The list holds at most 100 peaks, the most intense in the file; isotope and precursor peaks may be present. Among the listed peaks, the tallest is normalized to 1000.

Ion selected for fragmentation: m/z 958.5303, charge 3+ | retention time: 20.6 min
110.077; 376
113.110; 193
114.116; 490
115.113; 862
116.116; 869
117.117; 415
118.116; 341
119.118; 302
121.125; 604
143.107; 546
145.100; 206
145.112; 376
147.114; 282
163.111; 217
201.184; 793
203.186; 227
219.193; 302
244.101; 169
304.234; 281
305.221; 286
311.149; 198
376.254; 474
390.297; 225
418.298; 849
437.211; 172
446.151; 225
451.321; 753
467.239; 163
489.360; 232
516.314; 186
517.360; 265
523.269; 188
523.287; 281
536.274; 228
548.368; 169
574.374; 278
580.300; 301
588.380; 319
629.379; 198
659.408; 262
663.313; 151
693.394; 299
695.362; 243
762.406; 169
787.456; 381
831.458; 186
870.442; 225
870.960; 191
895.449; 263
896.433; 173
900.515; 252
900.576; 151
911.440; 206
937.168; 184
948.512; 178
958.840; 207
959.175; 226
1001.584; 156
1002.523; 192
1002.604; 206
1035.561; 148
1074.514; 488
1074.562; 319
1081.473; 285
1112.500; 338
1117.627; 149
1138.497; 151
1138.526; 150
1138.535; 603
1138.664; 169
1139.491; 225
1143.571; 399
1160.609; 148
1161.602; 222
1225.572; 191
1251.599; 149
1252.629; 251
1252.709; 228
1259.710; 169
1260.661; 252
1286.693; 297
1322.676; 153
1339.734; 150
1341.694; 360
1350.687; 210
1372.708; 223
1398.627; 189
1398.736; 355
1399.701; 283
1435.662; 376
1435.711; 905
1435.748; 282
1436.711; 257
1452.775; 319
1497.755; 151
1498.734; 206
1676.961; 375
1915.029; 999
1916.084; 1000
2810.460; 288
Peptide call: (itraq8)-AM(ox)GLSDQDIVALSGGHTLGAAHK(itraq8) (confidence 99%)
Molecular formula: C109[13C]14H205N35[15N]2O39S
Error: +12.7 ppm
Explained intensity: 29%
Peak assignments: 113.110 -> tag reporter; 114.116 -> tag reporter; 115.113 -> tag reporter; 116.116 -> tag reporter; 117.117 -> tag reporter; 118.116 -> tag reporter; 119.118 -> tag reporter; 376.254 -> b1; 451.321 -> y1; 523.287 -> b2; 580.300 -> b3; 588.380 -> y2; 659.408 -> y3; 693.394 -> b4; 762.406 -> b5-H2O; 895.449 -> b6; 1001.584 -> y7; 1138.535 -> b8; 1138.664 -> y8; 1143.571 -> b21²⁺; 1251.599 -> b9; 1252.709 -> y10; 1286.693 -> b10-CH4SO; 1339.734 -> y11; 1350.687 -> b10

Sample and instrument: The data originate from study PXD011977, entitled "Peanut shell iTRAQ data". The material is from Arachis hypogaea. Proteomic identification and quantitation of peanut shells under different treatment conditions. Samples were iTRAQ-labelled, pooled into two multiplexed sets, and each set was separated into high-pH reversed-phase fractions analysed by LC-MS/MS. Sample details: run type: fraction series; material: shell; extract: high-pH reversed-phase peptide fraction; itraq channels: mixed treatment conditions. Protein cleavage by trypsin. Run on TripleTOF 5600.